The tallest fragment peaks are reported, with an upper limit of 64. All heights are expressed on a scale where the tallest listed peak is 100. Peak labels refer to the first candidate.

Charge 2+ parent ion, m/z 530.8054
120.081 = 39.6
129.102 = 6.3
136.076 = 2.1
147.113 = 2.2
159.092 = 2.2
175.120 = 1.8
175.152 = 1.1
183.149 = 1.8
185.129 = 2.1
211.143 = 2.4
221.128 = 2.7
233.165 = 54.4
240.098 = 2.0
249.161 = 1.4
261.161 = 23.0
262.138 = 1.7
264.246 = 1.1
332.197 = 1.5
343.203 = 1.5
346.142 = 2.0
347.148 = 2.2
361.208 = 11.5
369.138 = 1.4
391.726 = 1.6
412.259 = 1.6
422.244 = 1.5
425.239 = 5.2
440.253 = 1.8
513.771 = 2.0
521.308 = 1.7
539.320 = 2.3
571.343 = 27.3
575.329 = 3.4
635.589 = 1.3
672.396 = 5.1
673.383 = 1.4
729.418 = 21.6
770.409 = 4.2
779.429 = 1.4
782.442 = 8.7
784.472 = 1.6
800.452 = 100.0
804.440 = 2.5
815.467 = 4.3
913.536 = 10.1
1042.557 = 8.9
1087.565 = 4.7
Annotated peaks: y1 (147.113), y2 (262.138), y3 (361.208), y5 (571.343), y6 (672.396), y7 (729.418), y8 (800.452), y9 (913.536), b2 (261.161), b3 (332.197), y1-H2O (129.102), y8-H2O (782.442), y8-H2O^2+ (391.726), a2 (233.165), int(PI-CO) (183.149), int(LA) (185.129), int(PI) (211.143), int(PIVN[+0.9840]) (425.239), imm. F (120.081)
Assignment: FLAGTPIVN[+0.9840]K
How sure: near certain
Alternative assignments: none close
PTMs: deamidation on N9
Molecular formula: C50H81N11O14
Precursor mass error: -0.2 ppm
Matched intensity: 83%
Bonds covered: 8 of 9
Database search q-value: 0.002
Species: Trichoplusia ni
Residues the ladder does not order: P6-I7

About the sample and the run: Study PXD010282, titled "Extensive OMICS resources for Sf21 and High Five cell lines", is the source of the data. The study's record names Spodoptera frugiperda and Trichoplusia ni. Recorded for this sample: strain: High Five; material: cells; extract: tryptic peptides, high pH reversed-phase prefractionated; method: MaxQuant Andromeda peak list, HCD FTMS. The proteins underwent trypsin digestion. Multiply charged fragments may be listed at their singly charged m/z, since the data were charge-deconvoluted.